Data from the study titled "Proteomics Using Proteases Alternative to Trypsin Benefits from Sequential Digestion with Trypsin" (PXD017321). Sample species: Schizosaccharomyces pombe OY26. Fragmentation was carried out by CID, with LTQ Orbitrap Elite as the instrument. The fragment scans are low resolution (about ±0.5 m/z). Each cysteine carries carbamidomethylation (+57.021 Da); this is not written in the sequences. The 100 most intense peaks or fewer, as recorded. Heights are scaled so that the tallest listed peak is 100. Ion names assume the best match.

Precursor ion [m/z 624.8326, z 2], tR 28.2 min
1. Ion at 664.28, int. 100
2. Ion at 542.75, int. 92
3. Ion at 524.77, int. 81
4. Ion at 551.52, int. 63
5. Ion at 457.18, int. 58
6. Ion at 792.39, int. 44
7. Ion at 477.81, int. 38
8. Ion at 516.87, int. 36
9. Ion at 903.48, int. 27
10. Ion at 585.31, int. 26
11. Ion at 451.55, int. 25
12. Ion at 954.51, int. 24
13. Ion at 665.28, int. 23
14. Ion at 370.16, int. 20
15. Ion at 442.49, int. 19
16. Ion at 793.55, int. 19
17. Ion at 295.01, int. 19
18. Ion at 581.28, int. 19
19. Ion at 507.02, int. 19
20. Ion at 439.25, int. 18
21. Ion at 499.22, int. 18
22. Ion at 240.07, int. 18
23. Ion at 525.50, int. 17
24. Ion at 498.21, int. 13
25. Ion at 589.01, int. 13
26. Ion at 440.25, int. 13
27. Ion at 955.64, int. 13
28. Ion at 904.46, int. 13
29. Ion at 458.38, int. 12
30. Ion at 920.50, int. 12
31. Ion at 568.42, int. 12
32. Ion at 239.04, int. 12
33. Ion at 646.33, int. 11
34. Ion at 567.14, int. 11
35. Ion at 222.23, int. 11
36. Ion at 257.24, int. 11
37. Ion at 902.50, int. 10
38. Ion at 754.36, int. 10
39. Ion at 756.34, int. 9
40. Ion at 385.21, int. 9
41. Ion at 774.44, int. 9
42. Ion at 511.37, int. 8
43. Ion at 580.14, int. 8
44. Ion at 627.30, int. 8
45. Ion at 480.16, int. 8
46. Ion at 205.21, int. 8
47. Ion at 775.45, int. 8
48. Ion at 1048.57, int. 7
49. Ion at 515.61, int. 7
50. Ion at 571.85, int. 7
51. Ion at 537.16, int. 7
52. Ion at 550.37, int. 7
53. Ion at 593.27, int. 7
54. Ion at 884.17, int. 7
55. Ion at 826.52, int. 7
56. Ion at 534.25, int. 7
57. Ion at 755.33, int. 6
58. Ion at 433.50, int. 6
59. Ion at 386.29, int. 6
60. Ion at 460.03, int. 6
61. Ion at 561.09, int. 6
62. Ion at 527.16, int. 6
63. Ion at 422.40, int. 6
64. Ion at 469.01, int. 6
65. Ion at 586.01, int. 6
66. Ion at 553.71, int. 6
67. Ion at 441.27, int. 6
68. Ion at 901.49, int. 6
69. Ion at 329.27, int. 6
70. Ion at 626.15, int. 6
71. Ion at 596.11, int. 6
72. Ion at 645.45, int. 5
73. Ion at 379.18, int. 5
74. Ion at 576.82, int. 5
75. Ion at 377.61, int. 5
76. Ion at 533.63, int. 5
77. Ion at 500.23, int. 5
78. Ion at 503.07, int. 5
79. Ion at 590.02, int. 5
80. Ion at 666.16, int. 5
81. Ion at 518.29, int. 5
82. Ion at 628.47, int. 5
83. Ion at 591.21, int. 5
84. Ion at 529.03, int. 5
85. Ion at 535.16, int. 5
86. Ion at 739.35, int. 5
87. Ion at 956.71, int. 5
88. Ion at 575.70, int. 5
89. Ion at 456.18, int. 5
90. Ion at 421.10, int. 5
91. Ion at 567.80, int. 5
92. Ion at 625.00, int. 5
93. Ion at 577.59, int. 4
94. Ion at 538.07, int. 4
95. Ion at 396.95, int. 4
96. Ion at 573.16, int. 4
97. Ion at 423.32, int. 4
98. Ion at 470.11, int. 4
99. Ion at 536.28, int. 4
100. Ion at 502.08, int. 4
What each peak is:
* 295.01 = y2
* 329.27 = b3
* 385.21 = b7 2+
* 439.25 = b4-H2O
* 457.18 = b4
* 458.38 = b4 iso1
* 477.81 = b9 2+
* 480.16 = y4
* 524.77 = y9 2+
* 551.52 = b10 2+
* 567.14 = y5
* 585.31 = b5
* 646.33 = y6-H2O
* 664.28 = y6
* 792.39 = y7
* 793.55 = y7 iso1
* 826.52 = b8
* 920.50 = y8
* 954.51 = b9
* 955.64 = b9 iso1
* 1048.57 = y9
Rank 1: AEKQKPSGKFE - 0.99
Elemental formula: C55H89N15O18
Matched intensity: 43%
Bonds covered: 9 of 10
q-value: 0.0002
Source protein: Heat shock protein homolog pss1 (pss1, O59838)
Taxon: Schizosaccharomyces pombe
Observed mass: 1247.651 Da